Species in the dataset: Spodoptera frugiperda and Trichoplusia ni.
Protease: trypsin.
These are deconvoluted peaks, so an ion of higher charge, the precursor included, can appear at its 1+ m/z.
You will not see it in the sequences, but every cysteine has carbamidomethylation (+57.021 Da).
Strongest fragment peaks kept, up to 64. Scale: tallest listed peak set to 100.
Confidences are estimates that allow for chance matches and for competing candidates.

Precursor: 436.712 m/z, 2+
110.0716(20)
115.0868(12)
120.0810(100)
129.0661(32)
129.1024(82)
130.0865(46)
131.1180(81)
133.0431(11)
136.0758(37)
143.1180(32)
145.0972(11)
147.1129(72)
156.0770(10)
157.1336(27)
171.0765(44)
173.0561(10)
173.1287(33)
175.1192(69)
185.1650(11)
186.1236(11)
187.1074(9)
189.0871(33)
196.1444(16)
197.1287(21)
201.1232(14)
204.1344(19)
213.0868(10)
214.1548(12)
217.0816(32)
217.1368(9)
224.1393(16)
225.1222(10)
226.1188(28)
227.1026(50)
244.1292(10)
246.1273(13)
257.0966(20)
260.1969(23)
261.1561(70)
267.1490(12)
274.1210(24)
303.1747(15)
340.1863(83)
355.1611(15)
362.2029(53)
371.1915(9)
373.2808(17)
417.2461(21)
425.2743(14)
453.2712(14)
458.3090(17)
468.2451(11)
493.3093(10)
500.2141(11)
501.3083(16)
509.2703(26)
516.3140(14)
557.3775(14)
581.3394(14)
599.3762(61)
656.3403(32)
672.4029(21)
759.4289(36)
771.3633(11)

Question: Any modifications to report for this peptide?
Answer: No, nothing to report.

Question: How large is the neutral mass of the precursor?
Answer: First m/z − 1.00728, then × 2: 871.409 Da.

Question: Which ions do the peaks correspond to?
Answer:
immonium F: 120.0810
y1-H2O: 129.1024
y1-NH3: 130.0865
y1: 147.1129
y2-H2O: 186.1236
y2-NH3: 187.1074
a2: 189.0871
y2: 204.1344
b2: 217.0816
y3-NH3: 244.1292
y3: 261.1561
y4: 362.2029
y5: 509.2703
y6: 656.3403
y7: 771.3633

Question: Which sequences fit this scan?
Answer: TDFFTGGK, 99%

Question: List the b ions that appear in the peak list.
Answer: b2.